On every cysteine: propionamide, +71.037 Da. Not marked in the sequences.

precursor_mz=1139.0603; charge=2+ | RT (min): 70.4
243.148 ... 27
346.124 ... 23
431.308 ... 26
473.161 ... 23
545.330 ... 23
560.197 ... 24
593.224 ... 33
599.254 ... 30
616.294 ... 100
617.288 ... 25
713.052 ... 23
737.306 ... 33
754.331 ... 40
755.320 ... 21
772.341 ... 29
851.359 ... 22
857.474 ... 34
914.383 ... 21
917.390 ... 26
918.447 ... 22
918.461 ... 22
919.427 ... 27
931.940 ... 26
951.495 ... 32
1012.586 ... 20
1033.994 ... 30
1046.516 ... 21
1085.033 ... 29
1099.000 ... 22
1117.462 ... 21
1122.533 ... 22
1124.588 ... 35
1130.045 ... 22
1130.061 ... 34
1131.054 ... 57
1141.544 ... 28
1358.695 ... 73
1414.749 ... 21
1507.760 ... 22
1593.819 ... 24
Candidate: IVNDDQSFYADVHVEDGLIK (very likely)
Mods: none
Mass error: +4.4 ppm
Protein match: Dihydropyrimidinase-related protein 4 (DPYSL4, O14531)
Location: 24-43
Organism: Homo sapiens
Neutral mass: 2276.106 Da
Residues whose order the peaks leave open: I1-D4, D5-S7, Y9-A10, D11-E15, D16-K20
What each peak is:
545.330: y5
1124.588: y10
1358.695: y12
918.447: y16²⁺
772.341: b7
919.427: b8
754.331: b7-H2O
755.320: b7-NH3
1130.045: parent-H2O²⁺
473.161: int. NDDQ

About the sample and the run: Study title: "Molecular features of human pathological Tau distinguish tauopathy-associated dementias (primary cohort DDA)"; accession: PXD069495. Sample from Homo sapiens. Digestion enzyme: trypsin. MS used: timsTOF Pro.